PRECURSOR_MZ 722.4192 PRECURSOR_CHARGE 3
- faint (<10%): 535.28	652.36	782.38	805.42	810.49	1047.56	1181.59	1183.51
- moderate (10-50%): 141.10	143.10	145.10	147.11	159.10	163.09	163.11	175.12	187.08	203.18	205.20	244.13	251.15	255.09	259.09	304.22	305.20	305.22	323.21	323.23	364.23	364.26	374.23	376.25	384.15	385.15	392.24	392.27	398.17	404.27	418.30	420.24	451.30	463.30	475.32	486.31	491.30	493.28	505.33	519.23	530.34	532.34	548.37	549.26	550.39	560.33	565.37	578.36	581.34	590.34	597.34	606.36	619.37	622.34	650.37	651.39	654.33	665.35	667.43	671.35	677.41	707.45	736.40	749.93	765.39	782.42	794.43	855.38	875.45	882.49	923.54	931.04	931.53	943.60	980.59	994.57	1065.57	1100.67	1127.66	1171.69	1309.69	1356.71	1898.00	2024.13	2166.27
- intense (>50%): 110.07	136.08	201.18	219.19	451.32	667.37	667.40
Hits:
1) (itraq8)-SK(itraq8)FEALVN(deam)HLIER (99%)
Molecular formula: C84[13C]14H161N25[15N]2O27
Theoretical neutral mass: 2164.2466 Da
Precursor error: -5.0 ppm
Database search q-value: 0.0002
Residues the ladder does not order: L6-V7, L10-E12
Matched peaks: 175.12: y1, 530.34: y4, 667.40: y5, 782.42: y6, 994.57: y8, 671.35: y11^2, 392.24: b1, 486.31: b3^2, 1100.67: b4, 1171.69: b5, 749.93: b8^2, 650.37: y5-17, 765.39: y6-17, 404.27: b2-17^2, 943.60: a3, 110.07: Imm-H, 305.22: cleaved tag

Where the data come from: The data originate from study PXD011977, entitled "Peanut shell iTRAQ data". Sample: Arachis hypogaea. The enzyme used for digestion was trypsin. Acquisition instrument: TripleTOF 5600.